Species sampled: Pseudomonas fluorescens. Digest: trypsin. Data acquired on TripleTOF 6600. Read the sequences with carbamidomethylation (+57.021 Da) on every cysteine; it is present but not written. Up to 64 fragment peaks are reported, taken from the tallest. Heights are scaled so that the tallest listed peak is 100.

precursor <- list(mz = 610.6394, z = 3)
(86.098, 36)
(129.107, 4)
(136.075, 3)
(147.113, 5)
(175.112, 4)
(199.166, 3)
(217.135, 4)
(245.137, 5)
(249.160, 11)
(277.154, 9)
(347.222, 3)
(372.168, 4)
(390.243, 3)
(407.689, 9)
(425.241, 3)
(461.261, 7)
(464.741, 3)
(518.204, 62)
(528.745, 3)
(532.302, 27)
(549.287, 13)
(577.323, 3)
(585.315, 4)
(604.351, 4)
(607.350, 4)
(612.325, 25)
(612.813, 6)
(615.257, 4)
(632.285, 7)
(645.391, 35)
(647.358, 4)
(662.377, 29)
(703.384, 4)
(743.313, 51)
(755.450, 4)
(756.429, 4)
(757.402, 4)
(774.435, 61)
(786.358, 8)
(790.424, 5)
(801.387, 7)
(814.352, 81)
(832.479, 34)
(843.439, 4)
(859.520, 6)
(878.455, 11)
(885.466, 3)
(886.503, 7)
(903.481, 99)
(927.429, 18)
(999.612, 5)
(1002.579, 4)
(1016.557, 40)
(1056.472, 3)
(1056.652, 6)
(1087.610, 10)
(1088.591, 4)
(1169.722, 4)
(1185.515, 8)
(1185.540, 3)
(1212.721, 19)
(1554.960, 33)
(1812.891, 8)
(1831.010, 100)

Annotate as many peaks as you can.
y1: 147.113
y5: 532.302
y6: 645.391
y7: 774.435
y8: 903.481
y9: 1016.557
y10: 1087.610
b4: 518.204
b5: 615.257
b6: 743.313
b7: 814.352
b8: 927.429
b9: 1056.472
b9^2+: 528.745
b10: 1185.515
y7-18: 756.429
y7-17: 757.402
y8-18: 885.466
a7: 786.358
imm L/I: 86.098

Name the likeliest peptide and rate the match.
  RDMDPQALEELANSIK (99%)